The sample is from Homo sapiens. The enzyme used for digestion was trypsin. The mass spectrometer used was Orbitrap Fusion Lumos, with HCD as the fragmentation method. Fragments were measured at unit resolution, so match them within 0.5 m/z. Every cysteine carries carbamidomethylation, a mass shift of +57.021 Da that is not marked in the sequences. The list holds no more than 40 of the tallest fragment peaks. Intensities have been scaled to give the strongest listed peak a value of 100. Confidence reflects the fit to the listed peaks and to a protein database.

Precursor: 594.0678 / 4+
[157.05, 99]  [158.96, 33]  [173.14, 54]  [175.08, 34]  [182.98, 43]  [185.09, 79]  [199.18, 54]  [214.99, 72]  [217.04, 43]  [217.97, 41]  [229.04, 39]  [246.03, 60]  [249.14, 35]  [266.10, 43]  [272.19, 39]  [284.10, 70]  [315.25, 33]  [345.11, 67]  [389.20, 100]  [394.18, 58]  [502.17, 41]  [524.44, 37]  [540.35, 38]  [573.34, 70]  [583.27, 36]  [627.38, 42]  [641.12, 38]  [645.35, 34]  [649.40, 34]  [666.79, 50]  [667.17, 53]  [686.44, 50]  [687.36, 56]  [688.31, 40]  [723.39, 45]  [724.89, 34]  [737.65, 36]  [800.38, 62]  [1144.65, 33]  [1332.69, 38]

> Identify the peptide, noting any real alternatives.
ALCLDLLELSTTNEIFKQHK - 0.99

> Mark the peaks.
284.10  y2
540.35  y4
687.36  y5
800.38  y6
1144.65  y9
1332.69  y11
667.17  y11^2
723.39  y12^2
185.09  b2
345.11  b3
686.44  b6
266.10  y2-H2O
394.18  y3-H2O
157.05  a2

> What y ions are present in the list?
y2, y4, y5, y6, y9, y11 and y12.

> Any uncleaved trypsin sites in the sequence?
1, namely after K17.